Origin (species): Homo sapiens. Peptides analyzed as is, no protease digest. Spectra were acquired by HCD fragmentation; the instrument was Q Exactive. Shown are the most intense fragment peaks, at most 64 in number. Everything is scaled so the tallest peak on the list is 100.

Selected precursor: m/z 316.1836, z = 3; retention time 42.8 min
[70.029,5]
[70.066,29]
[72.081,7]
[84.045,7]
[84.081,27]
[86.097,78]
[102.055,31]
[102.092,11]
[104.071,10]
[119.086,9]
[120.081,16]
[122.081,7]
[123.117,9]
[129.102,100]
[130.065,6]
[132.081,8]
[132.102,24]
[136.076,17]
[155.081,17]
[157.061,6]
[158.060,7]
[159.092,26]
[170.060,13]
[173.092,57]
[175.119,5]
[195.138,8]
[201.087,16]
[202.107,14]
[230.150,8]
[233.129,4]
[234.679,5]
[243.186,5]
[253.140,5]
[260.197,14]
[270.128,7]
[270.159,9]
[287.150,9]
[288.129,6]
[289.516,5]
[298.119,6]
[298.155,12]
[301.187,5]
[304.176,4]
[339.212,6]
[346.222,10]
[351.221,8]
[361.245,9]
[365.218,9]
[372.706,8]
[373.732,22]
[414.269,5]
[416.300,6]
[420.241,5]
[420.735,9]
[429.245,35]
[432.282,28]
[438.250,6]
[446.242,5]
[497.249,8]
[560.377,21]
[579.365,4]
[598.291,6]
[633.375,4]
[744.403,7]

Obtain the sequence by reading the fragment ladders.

Precursor (3+) at m/z 316.1836: neutral mass 945.529 Da.

Series: y; read from: C-terminus; start: water plus a proton (19.018):
y1 132.102: +113.084 = L/I
y2 260.197: +128.095 = K
y3 361.245: +101.048 = T
y4 432.282: +71.037 = A
y5 560.377: +128.095 = K
Whole peptide (MH+) minus the last y ion: 386.16 = an unread stretch

So far the sequence reads <gap 386.16>KATKL, with masses in place of the unread parts. Leu and Ile weigh the same, so both are written L.

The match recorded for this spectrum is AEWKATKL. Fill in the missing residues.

386.16 = AEW (calculated 386.159)
Whole peptide: calculated 945.528 Da, measured 945.529.

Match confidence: secure, 99%
Assignments: 86.097 (imm(L/I)); 173.092 (a2); 429.245 (y7-18^2+); 102.055 (imm(E)); 432.282 (y4); 84.081 (imm(K-17)); 159.092 (imm(W)); 132.102 (y1); 373.732 (y6^2+); 560.377 (y5); 201.087 (b2); 260.197 (y2); 365.218 (y6-17^2+); 361.245 (y3); 497.249 (b4-18); 84.045 (imm(E-18)); 438.250 (y7^2+); 414.269 (y4-18); 301.187 (internal KAT)